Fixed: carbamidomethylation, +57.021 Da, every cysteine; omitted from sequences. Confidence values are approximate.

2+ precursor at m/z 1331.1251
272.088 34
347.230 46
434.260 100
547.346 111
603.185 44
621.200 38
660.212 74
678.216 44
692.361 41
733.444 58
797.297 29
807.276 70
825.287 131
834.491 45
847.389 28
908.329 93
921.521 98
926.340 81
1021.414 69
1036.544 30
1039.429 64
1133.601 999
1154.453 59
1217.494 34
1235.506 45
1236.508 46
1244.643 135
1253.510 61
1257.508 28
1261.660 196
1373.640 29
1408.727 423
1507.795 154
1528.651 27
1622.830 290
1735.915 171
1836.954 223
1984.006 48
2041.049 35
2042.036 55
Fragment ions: y3 347.23, y4 434.26, y5 547.35, y7 733.44, y8 834.49, y9 921.52, y10 1036.54, y11 1133.60, y12 1261.66, y13 1408.73, y14 1507.80, y15 1622.83, y16 1735.92, y17 1836.95, y18 1984.01, y19 2041.05, b6 621.20, b7 678.22, b8 825.29, b9 926.34, b10 1039.43, b11 1154.45, b12 1253.51, b14 1528.65, y12-17 1244.64, b3-18 272.09, b6-18 603.19, b7-18 660.21, b8-18 807.28, b9-18 908.33, b10-18 1021.41, b12-18 1235.51, a8 797.30, b12-18+i 1236.51, y19+i 2042.04
Proposed peptide: DSSSDEGFTLDVFQPDSTSVLSSIK - near certain, 99%
Modified residues: none
Chemical formula: C114H177N27O46
Backbone bonds with an ion: 16 of 24
Order not shown by the fragments: D1-E6, S19-V20, S23-K25

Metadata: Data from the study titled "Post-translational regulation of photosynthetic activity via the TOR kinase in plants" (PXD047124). The sample material stems from Nicotiana benthamiana. Conditions of this sample: material: leaf; treatment: biotin labelling; time: 2 h; extract: streptavidin enrichment of biotinylated proteins. The protease used was trypsin. Fragment spectra were generated by HCD and measured on Q Exactive.